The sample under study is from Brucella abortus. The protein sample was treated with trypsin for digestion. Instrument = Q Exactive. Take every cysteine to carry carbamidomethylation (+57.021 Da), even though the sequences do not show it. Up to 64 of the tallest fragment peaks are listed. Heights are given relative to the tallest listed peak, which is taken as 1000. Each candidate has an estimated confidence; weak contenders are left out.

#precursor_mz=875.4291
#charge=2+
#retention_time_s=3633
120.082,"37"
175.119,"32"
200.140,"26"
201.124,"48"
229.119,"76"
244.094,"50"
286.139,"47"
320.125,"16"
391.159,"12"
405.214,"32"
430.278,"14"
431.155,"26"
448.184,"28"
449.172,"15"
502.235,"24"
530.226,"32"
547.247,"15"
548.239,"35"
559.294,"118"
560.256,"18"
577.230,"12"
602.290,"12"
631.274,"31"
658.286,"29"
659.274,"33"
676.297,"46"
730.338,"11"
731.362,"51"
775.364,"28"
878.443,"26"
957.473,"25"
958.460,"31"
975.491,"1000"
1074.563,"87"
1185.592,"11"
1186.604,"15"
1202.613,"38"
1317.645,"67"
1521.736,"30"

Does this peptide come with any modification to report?
No, none.

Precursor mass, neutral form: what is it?
1748.844 Da = 2 × (m/z − 1.00728).

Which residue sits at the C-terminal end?
Residue: arginine (R).

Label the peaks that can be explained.
175.12 y1 +R; 430.28 y4 +AAL; 731.36 y7 +GDE; 878.44 y8 +F; 975.49 y9 +P; 1074.56 y10 +V; 1202.61 y11 +Q; 1317.65 y12 +D; 1521.74 y14 +GF; 229.12 b2 +VE; 286.14 b3 +G; 548.24 b5 +FD; 676.30 b6 +Q; 775.36 b7 +V; 957.47 y9-H2O; 958.46 y9-NH3; 1185.59 y11-NH3; 530.23 b5-H2O; 658.29 b6-H2O; 659.27 b6-NH3; 201.12 a2; 244.09 int DQ; 320.13 int GFD; 391.16 int FDQ; 448.18 int GFDQ; 120.08 immonium F; 1186.60 y11-NH3+i

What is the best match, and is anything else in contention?
VEGFDQVPFGDEAALR (secure)

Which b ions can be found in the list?
b2, b3, b5, b6 and b7.

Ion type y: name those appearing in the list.
y1, y4, y7, y8, y9, y10, y11, y12 and y14.

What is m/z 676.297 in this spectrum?
Identity of m/z 676.297: b6 - the first 6 residues (VEGFDQ), charge 1+.